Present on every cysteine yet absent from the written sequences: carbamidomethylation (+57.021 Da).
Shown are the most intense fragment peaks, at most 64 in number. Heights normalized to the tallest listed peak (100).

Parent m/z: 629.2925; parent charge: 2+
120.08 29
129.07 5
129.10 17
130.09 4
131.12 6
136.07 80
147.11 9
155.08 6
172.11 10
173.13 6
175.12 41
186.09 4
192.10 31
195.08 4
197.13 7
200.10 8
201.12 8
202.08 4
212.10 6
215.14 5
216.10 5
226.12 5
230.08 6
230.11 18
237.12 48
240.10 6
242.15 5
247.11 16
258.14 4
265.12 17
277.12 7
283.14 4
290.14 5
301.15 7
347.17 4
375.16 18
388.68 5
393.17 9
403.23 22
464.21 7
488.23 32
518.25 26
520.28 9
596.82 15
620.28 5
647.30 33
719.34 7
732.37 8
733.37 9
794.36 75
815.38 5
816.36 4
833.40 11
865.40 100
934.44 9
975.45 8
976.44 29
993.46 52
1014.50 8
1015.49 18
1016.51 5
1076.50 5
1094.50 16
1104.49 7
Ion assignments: 175.12 -> y1 +R, 290.14 -> y2 +D, 403.23 -> y3 +L, 518.25 -> y4 +D, 647.30 -> y5 +E, 794.36 -> y6 +F, 865.40 -> y7 +A, 993.46 -> y8 +Q, 1094.50 -> y9 +T, 265.12 -> b2 +YT, 393.17 -> b3 +Q, 464.21 -> b4 +A, 388.68 -> y6-H2O^2, 975.45 -> y8-H2O, 976.44 -> y8-NH3, 488.23 -> y8-H2O^2, 1076.50 -> y9-H2O, 247.11 -> b2-H2O, 375.16 -> b3-H2O, 237.12 -> a2, 620.28 -> parent-H2O^2, 172.11 -> internal QA-CO, 200.10 -> internal QA, 212.10 -> internal TQ-H2O, 230.11 -> internal TQ, 277.12 -> internal FE, 283.14 -> internal TQA-H2O, 301.15 -> internal TQA, 347.17 -> internal QAF, 120.08 -> immonium F, 136.07 -> immonium Y
Assignment: YTQAFEDLDR, secure, 99%
Elemental formula: C55H80N14O20
Calculated mass: 1256.5673 Da
Error: +2.5 ppm
Species: Caenorhabditis elegans
Neutral mass: 1256.570 Da

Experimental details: This one is from Caenorhabditis elegans. Recorded for this sample: material: embryos; treatment: heat stress (26 °C); extract: GFP-Trap immunoprecipitation. Protease used: trypsin. Note that the data were acquired on Orbitrap Exploris 480 with HCD fragmentation.